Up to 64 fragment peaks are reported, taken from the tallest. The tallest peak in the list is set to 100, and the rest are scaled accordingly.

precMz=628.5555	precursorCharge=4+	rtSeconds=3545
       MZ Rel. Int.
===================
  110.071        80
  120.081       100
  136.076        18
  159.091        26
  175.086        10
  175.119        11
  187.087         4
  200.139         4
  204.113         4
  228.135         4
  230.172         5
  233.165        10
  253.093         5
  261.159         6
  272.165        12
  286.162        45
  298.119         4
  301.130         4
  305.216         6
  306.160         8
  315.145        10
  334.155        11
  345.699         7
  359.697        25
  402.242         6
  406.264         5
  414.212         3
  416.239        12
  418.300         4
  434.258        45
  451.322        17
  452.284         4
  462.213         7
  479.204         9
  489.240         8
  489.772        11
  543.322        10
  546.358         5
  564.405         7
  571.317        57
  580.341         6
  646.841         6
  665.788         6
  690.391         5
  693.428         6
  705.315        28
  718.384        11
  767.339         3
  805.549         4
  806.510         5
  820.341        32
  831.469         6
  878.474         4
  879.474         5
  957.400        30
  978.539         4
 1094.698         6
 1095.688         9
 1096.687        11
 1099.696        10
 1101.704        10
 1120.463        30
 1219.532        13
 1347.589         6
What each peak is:
y1 175.12
y4 489.24
y6 705.32
y7 820.34
y8 957.40
y8²⁺ 479.20
y9 1120.46
y10 1219.53
y11 1347.59
y12²⁺ 767.34
b1 434.26
b2 571.32
b2²⁺ 286.16
b3 718.38
b3²⁺ 359.70
b4 831.47
b4²⁺ 416.24
b5 978.54
b5²⁺ 489.77
b7²⁺ 646.84
y5-NH3²⁺ 301.13
y11-NH3²⁺ 665.79
a1 406.26
a2 543.32
a3 690.39
internal-QV-CO 200.14
internal-QV 228.14
internal-FI-CO 233.17
internal-HD 253.09
internal-FI 261.16
internal-FW-CO 306.16
internal-WQ 315.15
internal-FW 334.16
internal-WQV 414.21
internal-FWQ 462.21
imm(H) 110.07
imm(F) 120.08
imm(Y) 136.08
imm(W) 159.09
intact tag 305.22
Likeliest peptide: (tmtpro)-EHFIFWQVYHDSEEGQR, probability 99%
Mass error: -0.4 ppm
Bond coverage: 13 of 16
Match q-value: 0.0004
Protein: UBX domain-containing protein 7 (UBXN7, O94888)
Protein's organism: Homo sapiens
Precursor neutral mass: 2510.193 Da

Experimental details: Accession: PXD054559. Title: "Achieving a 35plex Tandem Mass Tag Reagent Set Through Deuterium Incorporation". Sample: Homo sapiens. Sample details: material: cells. Proteolysis: trypsin. Tandem mass spectra were obtained by HCD.